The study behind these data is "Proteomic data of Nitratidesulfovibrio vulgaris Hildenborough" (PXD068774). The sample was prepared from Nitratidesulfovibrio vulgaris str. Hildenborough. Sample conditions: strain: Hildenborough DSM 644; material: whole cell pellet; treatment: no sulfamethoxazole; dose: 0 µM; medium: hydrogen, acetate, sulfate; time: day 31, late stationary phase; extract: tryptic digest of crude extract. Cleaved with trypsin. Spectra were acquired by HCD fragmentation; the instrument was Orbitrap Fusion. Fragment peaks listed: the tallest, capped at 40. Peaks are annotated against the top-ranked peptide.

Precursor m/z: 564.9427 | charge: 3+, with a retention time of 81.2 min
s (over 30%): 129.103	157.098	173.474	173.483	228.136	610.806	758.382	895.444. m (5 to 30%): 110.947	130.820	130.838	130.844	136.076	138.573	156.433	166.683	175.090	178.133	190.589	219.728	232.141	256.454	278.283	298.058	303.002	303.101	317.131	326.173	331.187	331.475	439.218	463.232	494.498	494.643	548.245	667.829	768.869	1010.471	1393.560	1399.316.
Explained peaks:
a2: 129.103
b2: 157.098
b3: 228.136
y2: 232.141
internal AMN: 317.131
internal PID: 326.173
y9-H2O++: 439.218
internal PIDH: 463.232
y12++: 610.806
y13++: 667.829
y8: 758.382
y15++: 768.869
y9: 895.444
y10: 1010.471
Best candidate: GVAMNPIDHP(+15.99)LGGGEGR
Confidence: 0.80
Close rivals: other [0.20]